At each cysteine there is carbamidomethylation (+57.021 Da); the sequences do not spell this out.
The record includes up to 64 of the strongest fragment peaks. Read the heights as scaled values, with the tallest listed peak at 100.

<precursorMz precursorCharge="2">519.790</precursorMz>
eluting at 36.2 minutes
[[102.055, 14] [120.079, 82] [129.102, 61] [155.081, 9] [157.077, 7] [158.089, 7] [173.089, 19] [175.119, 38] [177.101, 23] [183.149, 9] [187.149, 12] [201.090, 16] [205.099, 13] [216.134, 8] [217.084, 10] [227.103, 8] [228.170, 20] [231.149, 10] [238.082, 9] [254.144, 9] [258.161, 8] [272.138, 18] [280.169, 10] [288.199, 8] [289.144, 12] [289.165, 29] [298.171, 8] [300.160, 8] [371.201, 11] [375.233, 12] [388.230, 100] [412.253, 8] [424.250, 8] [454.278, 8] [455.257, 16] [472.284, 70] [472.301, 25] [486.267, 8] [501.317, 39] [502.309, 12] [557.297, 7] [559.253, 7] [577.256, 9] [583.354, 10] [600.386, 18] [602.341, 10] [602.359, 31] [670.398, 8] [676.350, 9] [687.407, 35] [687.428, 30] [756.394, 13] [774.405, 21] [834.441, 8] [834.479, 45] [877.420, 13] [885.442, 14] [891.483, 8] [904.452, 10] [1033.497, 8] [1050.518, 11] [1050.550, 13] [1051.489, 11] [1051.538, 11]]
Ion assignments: 175.12 y1 +R, 288.20 y2 +L, 375.23 y3 +S, 472.28 y4 +P, 600.39 y5 +K, 687.41 y6 +S, 834.48 y7 +F, 205.10 b2 +GF, 158.09 y1-NH3, 454.28 y4-H2O, 455.26 y4-NH3, 583.35 y5-NH3, 670.40 y6-NH3, 177.10 a2, 120.08 imm F
Suggested sequence: GFFSKPSLR
Reliability: 99%
Modifications: none
Formula: C49H75N13O12
Explained intensity: 34%
Cleavages seen: 7 of 8
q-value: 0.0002
Source protein: Vacuolar protein sorting-associated protein 52 homolog (Vps52, Q8C754)
Organism: Mus musculus
Residues whose order the peaks leave open: G1-F2

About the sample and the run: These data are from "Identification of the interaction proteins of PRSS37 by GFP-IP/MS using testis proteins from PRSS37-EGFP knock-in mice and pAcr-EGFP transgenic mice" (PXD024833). The sample was taken from Mus musculus. The sample: material: testis; genotype: pAcr-EGFP transgenic; extract: anti-GFP immunoprecipitation. For digestion, trypsin was used. Acquired on TripleTOF 5600.